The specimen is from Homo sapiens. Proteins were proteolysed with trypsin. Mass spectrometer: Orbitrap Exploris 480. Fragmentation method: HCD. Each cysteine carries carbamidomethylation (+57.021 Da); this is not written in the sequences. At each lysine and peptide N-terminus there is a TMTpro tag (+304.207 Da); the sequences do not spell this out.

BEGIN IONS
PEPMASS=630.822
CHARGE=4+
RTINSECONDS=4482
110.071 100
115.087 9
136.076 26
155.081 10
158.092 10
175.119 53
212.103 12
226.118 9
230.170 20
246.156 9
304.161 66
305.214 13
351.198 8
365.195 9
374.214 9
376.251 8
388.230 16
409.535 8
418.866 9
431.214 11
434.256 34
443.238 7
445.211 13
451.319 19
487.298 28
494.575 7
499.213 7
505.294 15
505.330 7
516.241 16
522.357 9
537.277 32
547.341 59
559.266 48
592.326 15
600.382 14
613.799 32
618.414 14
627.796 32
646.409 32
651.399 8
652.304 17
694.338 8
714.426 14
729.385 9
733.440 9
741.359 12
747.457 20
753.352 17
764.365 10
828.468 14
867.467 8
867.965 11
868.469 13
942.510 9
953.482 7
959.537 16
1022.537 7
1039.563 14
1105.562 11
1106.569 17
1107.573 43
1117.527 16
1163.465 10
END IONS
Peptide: AESHCLDHINPNNNLVNVR
Reliability: 0.99
Other possibilities: n/a
PTMs: only the fixed ones; Elemental formula: C99[13C]7H171N33[15N]2O34S; Theoretical neutral mass: 2519.2624 Da; Explained intensity: 42%; Bonds covered: 15 of 18; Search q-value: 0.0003; From protein: Zinc finger protein castor homolog 1 (CASZ1, Q86V15); Precursor neutral mass: 2519.259 Da; Residues the ladder does not order: L6-D7, I9-N10, N17-V18
Peak annotations:
175.119 → y1
388.230 → y3
487.298 → y4
600.382 → y5
714.426 → y6
828.468 → y7
942.510 → y8
1039.563 → y9
376.251 → b1
505.294 → b2
592.326 → b3
729.385 → b4
365.195 → b4++
445.211 → b5++
1117.527 → b7
559.266 → b7++
627.796 → b8++
418.866 → b8+++
741.359 → b10++
494.575 → b10+++
158.092 → y1-NH3
1022.537 → y9-NH3
212.103 → int(NP)
110.071 → immonium H
305.214 → intact tag